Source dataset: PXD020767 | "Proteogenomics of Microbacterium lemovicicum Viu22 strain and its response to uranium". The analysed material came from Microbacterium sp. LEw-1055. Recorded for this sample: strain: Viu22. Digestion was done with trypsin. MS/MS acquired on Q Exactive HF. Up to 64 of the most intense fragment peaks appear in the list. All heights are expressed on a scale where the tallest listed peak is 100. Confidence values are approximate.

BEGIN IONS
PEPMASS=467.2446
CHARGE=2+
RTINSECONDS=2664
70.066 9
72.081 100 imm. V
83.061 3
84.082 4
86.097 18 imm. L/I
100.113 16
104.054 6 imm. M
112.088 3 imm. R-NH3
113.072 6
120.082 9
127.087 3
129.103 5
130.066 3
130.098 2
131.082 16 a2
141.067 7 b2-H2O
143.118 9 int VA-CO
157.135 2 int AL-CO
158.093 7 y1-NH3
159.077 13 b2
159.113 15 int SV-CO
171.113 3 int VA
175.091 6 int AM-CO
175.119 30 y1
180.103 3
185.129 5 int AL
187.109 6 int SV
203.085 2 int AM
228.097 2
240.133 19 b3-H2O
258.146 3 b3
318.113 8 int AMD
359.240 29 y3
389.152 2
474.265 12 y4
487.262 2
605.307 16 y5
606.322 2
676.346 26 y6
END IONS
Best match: ASVAMDALR
Confidence: 0.99
Not ruled out: none close
PTMs: none
Chemical formula: C38H68N12O13S
Monoisotopic mass: 932.4750 Da
Mass error: -0.3 ppm
Observed mass: 932.475 Da
Residues the ladder does not order: A1-S2, A7-L8